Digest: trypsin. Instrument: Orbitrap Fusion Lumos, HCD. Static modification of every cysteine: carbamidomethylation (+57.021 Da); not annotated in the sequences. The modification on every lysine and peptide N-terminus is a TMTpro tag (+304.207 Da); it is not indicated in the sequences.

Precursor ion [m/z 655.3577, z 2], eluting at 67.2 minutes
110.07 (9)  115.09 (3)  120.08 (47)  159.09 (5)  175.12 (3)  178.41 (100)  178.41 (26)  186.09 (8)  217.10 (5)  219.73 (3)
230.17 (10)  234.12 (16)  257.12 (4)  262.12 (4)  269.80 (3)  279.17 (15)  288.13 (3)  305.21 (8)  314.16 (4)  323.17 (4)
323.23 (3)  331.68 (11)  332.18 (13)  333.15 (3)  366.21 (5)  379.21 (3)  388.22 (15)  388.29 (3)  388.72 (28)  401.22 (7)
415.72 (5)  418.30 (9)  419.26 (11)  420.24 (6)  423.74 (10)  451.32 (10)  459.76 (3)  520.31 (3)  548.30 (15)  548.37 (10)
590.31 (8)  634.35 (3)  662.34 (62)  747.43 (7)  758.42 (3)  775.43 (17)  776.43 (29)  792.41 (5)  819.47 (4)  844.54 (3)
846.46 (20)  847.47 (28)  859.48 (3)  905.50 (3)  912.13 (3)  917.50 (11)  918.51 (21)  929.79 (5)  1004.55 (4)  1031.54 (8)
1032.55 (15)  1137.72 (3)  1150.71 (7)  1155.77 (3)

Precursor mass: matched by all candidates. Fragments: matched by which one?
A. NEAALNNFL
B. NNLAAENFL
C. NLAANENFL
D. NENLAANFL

Answer D: NENLAANFL.

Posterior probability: 0.99
Assigned peaks: 279.17 is y2, 419.26 is b1, 548.30 is b2, 662.34 is b3, 775.43 is b4, 846.46 is b5, 917.50 is b6, 1031.54 is b7, 520.31 is a2, 634.35 is a3, 747.43 is a4, 257.12 is internal-AAN, 333.15 is internal-ANF, 120.08 is F immonium, 305.21 is cleaved tag